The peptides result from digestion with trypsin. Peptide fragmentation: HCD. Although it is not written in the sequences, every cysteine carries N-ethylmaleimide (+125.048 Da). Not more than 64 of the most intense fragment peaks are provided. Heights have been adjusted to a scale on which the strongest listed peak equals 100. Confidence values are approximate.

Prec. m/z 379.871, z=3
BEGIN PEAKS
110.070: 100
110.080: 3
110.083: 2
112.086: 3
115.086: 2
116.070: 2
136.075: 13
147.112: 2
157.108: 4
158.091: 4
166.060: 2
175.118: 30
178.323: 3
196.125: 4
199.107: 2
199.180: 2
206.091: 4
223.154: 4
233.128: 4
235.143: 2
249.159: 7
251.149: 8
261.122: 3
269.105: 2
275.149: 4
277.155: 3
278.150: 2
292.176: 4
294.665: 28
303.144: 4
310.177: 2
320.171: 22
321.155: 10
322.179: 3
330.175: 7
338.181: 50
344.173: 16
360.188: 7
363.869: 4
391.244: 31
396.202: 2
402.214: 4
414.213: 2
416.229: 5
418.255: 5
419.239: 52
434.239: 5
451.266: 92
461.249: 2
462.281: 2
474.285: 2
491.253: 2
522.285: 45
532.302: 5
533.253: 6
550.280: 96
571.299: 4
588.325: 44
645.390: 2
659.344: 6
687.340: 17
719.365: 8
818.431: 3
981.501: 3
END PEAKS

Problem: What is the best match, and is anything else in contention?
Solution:
1. RYVMHLYR, 99%

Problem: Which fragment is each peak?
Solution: 110.070 [immonium H], 112.086 [immonium R-NH3], 136.075 [immonium Y], 157.108 [y1-H2O+], 158.091 [y1-NH3+], 175.118 [y1+], 223.154 [internal-HL-CO], 249.159 [internal-LY-CO], 251.149 [internal-HL], 269.105 [internal-MH], 277.155 [internal-LY], 292.176 [a2+], 294.665 [y4++], 303.144 [b2-NH3+], 320.171 [b2+], 321.155 [y2-NH3+], 338.181 [y2+], 344.173 [b5++], 360.188 [y5++], 391.244 [a3+], 402.214 [b3-NH3+], 414.213 [internal-HLY], 419.239 [b3+], 434.239 [y3-NH3+], 451.266 [y3+], 491.253 [y7++], 522.285 [a4+], 533.253 [b4-NH3+], 550.280 [b4+], 571.299 [y4-NH3+], 588.325 [y4+], 659.344 [a5+], 687.340 [b5+], 719.365 [y5+], 818.431 [y6+], 981.501 [y7+]